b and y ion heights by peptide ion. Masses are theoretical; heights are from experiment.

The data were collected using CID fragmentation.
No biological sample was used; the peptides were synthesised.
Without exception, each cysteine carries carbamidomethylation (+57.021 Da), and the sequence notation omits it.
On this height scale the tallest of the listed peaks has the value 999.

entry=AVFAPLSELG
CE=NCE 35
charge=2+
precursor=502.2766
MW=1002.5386
# m/z;I;ion
932.509;2;y9
928.514;15;b9
833.440;91;y8
815.430;506;b8
686.387;179;b7
686.372;179;y7
615.335;999;y6
599.355;216;b6
518.282;24;y5
486.271;85;b5
405.198;175;y4
389.218;687;b4
318.181;183;b3
318.166;183;y3
189.123;64;y2
171.113;39;b2

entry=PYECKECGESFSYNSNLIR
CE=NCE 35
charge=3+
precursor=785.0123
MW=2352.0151
# m/z;I;ion
1675.738;5;y14
1637.625;6;b13
1546.695;9;y13
1474.561;23;b12
1387.529;72;b11
1386.665;40;y12
1329.643;15;y11
1240.461;85;b10
1200.601;240;y10
1153.429;165;b9
1113.569;259;y9
1089.959;133;b18(2+)
1046.957;794;y17(2+)
1024.386;87;b8
982.435;317;y16(2+)
976.875;56;b16(2+)
967.365;620;b7
966.500;999;y8
919.853;32;b15(2+)
902.420;106;y15(2+)
879.468;701;y7
876.337;203;b14(2+)
838.373;40;y14(2+)
819.316;119;b13(2+)
807.334;77;b6
773.851;286;y13(2+)
737.784;256;b12(2+)
716.405;716;y6
694.268;340;b11(2+)
678.292;81;b5
665.325;17;y11(2+)
620.734;135;b10(2+)
602.362;362;y5
577.218;153;b9(2+)
557.288;47;y9(2+)
550.197;130;b4
515.330;129;y4
512.697;24;b8(2+)
484.186;84;b7(2+)
440.238;20;y7(2+)
404.171;11;b6(2+)
401.287;63;y3
390.166;152;b3
339.649;3;b5(2+)
288.203;70;y2
261.123;85;b2
258.169;3;y4(2+)

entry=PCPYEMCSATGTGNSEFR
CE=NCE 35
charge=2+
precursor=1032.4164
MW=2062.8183
# m/z;I;ion
1966.773;2;y17
1889.714;11;b17
1806.742;714;y16
1742.646;43;b16
1709.689;32;y15
1613.603;12;b15
1546.626;207;y14
1526.571;25;b14
1417.583;386;y13
1412.528;5;b13
1355.506;33;b12
1286.543;379;y12
1254.459;17;b11
1197.437;92;b10
1126.512;301;y11
1096.390;89;b9
1039.480;124;y10
1025.353;2;b8
983.890;149;y17(2+)
968.443;532;y9
938.320;81;b7
903.875;999;y16(2+)
867.396;362;y8
855.348;15;y15(2+)
810.374;115;y7
778.290;79;b6
773.817;8;y14(2+)
709.326;217;y6
709.295;217;y13(2+)
652.305;37;y5
647.249;80;b5
538.262;62;y4
520.244;5;y10(2+)
518.207;45;b4
451.230;18;y3
355.143;4;b3
322.187;50;y2

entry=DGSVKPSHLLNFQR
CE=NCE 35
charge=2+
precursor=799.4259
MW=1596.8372
# m/z;I;ion
1482.818;3;y13
1425.796;10;y12
1423.733;48;b13
1338.764;16;y11
1295.674;17;b12
1239.696;68;y10
1148.606;21;b11
1111.601;999;y9
1034.563;13;b10
1014.548;45;y8
927.516;47;y7
921.479;36;b9
808.395;10;b8
790.457;832;y6
741.912;541;y13(2+)
713.402;135;y12(2+)
712.370;27;b13(2+)
677.373;90;y5
671.336;52;b7
669.886;32;y11(2+)
648.341;30;b12(2+)
620.352;192;y10(2+)
584.304;11;b6
574.807;12;b11(2+)
564.289;36;y4
556.304;54;y9(2+)
507.778;21;y8(2+)
487.251;16;b5
464.262;16;y7(2+)
461.243;6;b9(2+)
450.246;25;y3
359.156;36;b4
336.172;19;b7(2+)
303.178;22;y2
260.088;90;b3

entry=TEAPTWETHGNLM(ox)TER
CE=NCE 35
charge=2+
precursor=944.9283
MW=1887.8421
# m/z;I;ion
1714.738;47;b15
1658.759;16;y14
1587.722;53;y13
1585.695;4;b14
1490.669;64;y12
1484.647;51;b13
1389.622;97;y11
1337.612;87;b12
1224.528;56;b11
1203.542;288;y10
1110.485;84;b10
1074.500;475;y9
1053.464;191;b9
973.452;280;y8
916.405;43;b8
894.404;31;y15(2+)
857.872;8;b15(2+)
836.393;453;y7
829.883;975;y14(2+)
815.357;71;b7
794.365;999;y13(2+)
779.372;107;y6
745.838;30;y12(2+)
695.314;89;y11(2+)
686.314;84;b6
669.310;10;b12(2+)
665.329;64;y5
602.275;9;y10(2+)
555.746;4;b10(2+)
552.245;40;y4
537.753;13;y9(2+)
527.235;4;b9(2+)
500.235;14;b5
487.230;5;y8(2+)
405.209;20;y3
399.187;19;b4
304.162;10;y2
302.135;11;b3

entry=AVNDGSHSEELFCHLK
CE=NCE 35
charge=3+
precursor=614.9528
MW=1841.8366
# m/z;I;ion
1286.565;1;b12
1162.556;2;y9
1139.496;8;b11
1075.524;2;y8
1026.412;15;b10
946.482;7;y7
897.370;9;b9
886.407;6;y15(2+)
848.873;32;b15(2+)
836.873;999;y14(2+)
817.439;17;y6
792.331;20;b14(2+)
768.327;3;b8
723.801;34;b13(2+)
722.338;126;y12(2+)
704.355;48;y5
681.295;4;b7
650.311;16;y10(2+)
643.786;6;b12(2+)
570.252;15;b11(2+)
557.286;31;y4
544.236;8;b6
538.266;4;y8(2+)
513.710;7;b10(2+)
473.744;10;y7(2+)
457.204;7;b5
409.223;12;y6(2+)
400.183;15;b4
397.256;8;y3
384.667;3;b8(2+)
352.681;14;y5(2+)
341.151;1;b7(2+)
285.156;7;b3
279.147;1;y4(2+)
260.197;2;y2
199.132;2;y3(2+)

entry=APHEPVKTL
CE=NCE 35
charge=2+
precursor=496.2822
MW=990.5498
# m/z;I;ion
920.520;1;y8
860.462;12;b8
823.467;73;y7
759.415;318;b7
686.408;108;y6
631.320;94;b6
557.366;408;y5
532.251;3;b5
460.764;95;y8(2+)
435.199;147;b4
430.735;232;b8(2+)
412.237;999;y7(2+)
361.245;59;y3
343.708;17;y6(2+)
316.164;86;b6(2+)
306.156;50;b3
279.186;1;y5(2+)
266.629;4;b5(2+)
233.150;219;y2
230.660;2;y4(2+)
218.103;1;b4(2+)
169.097;18;b2
132.102;1;y1

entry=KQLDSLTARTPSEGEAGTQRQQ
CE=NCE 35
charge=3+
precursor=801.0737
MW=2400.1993
# m/z;I;ion
1970.978;2;b19
1484.770;1;b14
1388.640;7;y13
1298.706;13;b12
1287.592;38;y12
1211.674;26;b11
1190.540;21;y11
1137.059;770;y21(2+)
1128.072;476;b21(2+)
1114.621;19;b10
1103.508;12;y10
1073.030;999;y20(2+)
1064.043;151;b20(2+)
1016.488;495;y19(2+)
1013.574;12;b9
985.993;29;b19(2+)
974.465;133;y9
958.975;825;y18(2+)
917.444;17;y8
915.459;166;y17(2+)
871.439;28;b17(2+)
858.917;344;y16(2+)
857.473;16;b8
842.929;58;b16(2+)
808.393;56;y15(2+)
807.410;7;b15(2+)
788.401;127;y7
786.436;107;b7
772.874;70;y14(2+)
742.889;45;b14(2+)
717.364;153;y6
714.378;185;b13(2+)
694.824;61;y13(2+)
685.388;79;b6
660.342;45;y5
649.857;31;b12(2+)
606.341;34;b11(2+)
572.304;22;b5
559.295;38;y4
552.257;17;y10(2+)
487.736;22;y9(2+)
485.272;105;b4
459.225;7;y8(2+)
431.236;29;y3
429.240;20;b8(2+)
370.245;29;b3
359.186;12;y6(2+)
343.198;3;b6(2+)
280.151;9;y4(2+)
257.161;19;b2
243.140;3;b4(2+)

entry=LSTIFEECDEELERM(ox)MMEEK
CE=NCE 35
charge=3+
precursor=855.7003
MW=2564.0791
# m/z;I;ion
1874.728;1;y14
1470.627;2;y11
1466.635;3;b12
1353.552;2;b11
1341.585;1;y10
1226.505;60;y19(2+)
1224.509;2;b10
1212.542;5;y9
1209.994;4;b19(2+)
1182.989;158;y18(2+)
1145.473;3;b18(2+)
1132.465;159;y17(2+)
1099.458;3;y8
1095.466;7;b9
1075.923;999;y16(2+)
1015.431;3;b16(2+)
1002.389;276;y15(2+)
980.439;4;b8
970.415;7;y7
949.911;3;b15(2+)
937.867;149;y14(2+)
876.393;1;b14(2+)
873.346;77;y13(2+)
820.409;21;b7
814.314;9;y6
793.331;26;y12(2+)
735.817;6;y11(2+)
691.366;18;b6
671.296;11;y10(2+)
667.279;5;y5
606.775;8;y9(2+)
562.324;12;b5
550.233;7;y8(2+)
536.238;4;y4
415.255;11;b4
407.661;2;y6(2+)
405.198;3;y3
334.143;3;y5(2+)
302.171;6;b3
276.155;1;y2

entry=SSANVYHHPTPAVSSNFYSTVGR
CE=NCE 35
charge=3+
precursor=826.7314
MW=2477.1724
# m/z;I;ion
1856.904;1;y17
1649.767;3;b16
1582.786;67;y15
1535.724;2;b15
1485.733;12;y14
1448.692;11;b14
1384.686;374;y13
1361.660;48;b13
1287.633;53;y12
1262.591;36;b12
1216.596;214;y11
1191.554;11;b11
1117.527;939;y10
1094.501;460;b10
1074.493;19;b20(2+)
1030.495;439;y9
993.454;25;b9
943.463;542;y8
896.401;388;b8
829.420;56;y7
759.342;333;b7
743.370;49;y14(2+)
724.849;278;b14(2+)
692.846;999;y13(2+)
682.352;542;y6
681.333;576;b13(2+)
644.320;10;y12(2+)
631.799;261;b12(2+)
608.801;27;y11(2+)
596.281;13;b11(2+)
559.267;13;y10(2+)
547.754;322;b10(2+)
519.289;225;y5
497.230;7;b9(2+)
472.235;9;y8(2+)
459.220;78;b5
448.704;18;b8(2+)
432.257;45;y4
415.214;11;y7(2+)
380.175;9;b7(2+)
360.151;41;b4
331.209;23;y3
246.108;5;b3
232.140;7;y2